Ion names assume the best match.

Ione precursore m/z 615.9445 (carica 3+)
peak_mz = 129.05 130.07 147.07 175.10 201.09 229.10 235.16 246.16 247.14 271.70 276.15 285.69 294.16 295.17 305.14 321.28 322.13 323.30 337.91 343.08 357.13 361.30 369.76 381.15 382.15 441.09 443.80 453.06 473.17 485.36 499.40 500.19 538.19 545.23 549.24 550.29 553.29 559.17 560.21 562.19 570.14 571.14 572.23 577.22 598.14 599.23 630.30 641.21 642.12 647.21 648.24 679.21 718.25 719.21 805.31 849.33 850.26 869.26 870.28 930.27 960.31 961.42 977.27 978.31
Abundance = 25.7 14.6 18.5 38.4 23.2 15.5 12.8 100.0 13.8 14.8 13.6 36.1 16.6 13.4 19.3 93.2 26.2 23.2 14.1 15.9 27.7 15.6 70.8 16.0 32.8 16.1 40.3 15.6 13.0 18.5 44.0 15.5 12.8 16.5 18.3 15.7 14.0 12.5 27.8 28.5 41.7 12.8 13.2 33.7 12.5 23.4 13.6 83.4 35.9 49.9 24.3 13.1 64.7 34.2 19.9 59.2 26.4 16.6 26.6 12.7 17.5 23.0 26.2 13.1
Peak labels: 175.10: y(1), 246.16: y(2), 560.21: y(5), 647.21: y(6), 718.25: y(7), 849.33: y(8), 441.09: b(3), 570.14: b(4), 285.69: b(4)²⁺, 641.21: b(5), 321.28: b(5)²⁺, 369.76: b(6)²⁺, 869.26: b(7), 499.40: b(8)²⁺, 679.21: b(12)²⁺, 229.10: y(2)-NH3, 343.08: y(3)-H2O, 960.31: y(9)-NH3, 276.15: a(2), 571.14: b(4) M+1, 642.12: b(5) M+1, 648.24: y(6) M+1, 719.21: y(7) M+1, 850.26: y(8) M+1
Leading candidate: M(ox)RHEAPMQMASAQDAR - 0.99
Share of listed intensity explained: 55%
Bond coverage: 12 of 15
Source protein: Ras-related protein Rab-3C (Rab3c, P62823)
Species: Mus musculus
Neutral mass: 1844.812 Da
Order taken from the database: M1-H3, Q13-D14

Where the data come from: Sample: Mus musculus. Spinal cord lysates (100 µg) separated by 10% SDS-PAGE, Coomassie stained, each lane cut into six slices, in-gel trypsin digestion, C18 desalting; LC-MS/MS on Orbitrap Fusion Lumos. Recorded for this sample: material: spinal cord lysate; extract: SDS-PAGE gel slice, in-gel trypsin digest. Acquired on Orbitrap Fusion Lumos. MS2 resolution: low (0.5 m/z tolerance).